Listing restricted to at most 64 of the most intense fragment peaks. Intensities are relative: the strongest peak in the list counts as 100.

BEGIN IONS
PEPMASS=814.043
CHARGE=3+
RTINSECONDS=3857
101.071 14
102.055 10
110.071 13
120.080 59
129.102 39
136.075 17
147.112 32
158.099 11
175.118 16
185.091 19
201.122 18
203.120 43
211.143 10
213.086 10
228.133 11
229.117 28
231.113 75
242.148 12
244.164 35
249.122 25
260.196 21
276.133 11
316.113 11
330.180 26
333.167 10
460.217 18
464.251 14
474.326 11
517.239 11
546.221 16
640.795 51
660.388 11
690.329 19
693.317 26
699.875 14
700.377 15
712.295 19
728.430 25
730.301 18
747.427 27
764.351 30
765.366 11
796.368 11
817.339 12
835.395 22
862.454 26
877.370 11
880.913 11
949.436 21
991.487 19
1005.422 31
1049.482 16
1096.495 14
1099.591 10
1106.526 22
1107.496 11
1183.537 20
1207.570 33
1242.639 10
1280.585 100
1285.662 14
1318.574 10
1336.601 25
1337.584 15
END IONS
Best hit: MVAEDPSFQVETDEDSGETILK
Match confidence: secure
Calculated monoisotopic mass: 2439.0999 Da; Matched intensity: 44%; From protein: Elongation factor G 2 (fusA2, Q9KPM5); Position in protein: 428-449; Organism: Vibrio cholerae; Precursor neutral mass: 2439.107 Da; Order not fixed by the main ion series: M1-V2, A3-D5, P6-S7, G17-E18, T19-I20
Fragment ions: {"147.112": "y1", "260.196": "y2", "474.326": "y4", "660.388": "y6", "747.427": "y7", "862.454": "y8", "991.487": "y9", "1106.526": "y10", "1207.570": "y11", "1336.601": "y12", "231.113": "b2", "546.221": "b5", "730.301": "b7", "877.370": "b8", "1005.422": "b9", "129.102": "y1-H2O", "1096.495": "y20-H2O^2", "712.295": "b7-H2O", "203.120": "a2", "316.113": "internal AED", "460.217": "internal PSFQ", "101.071": "Imm-Q", "102.055": "Imm-E", "120.080": "Imm-F"}

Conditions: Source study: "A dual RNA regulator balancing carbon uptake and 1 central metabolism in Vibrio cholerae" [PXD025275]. The sample was taken from Vibrio cholerae O1 biovar El Tor str. N16961. Experimental condition: material: cell lysate immunoprecipitate; genotype: wild type with SPA-tagged vcdP over-expression plasmid; treatment: anti-FLAG pull-down; medium: LB; time: mid-log phase. The protease here was trypsin. Instrument: Q Exactive Plus, HCD.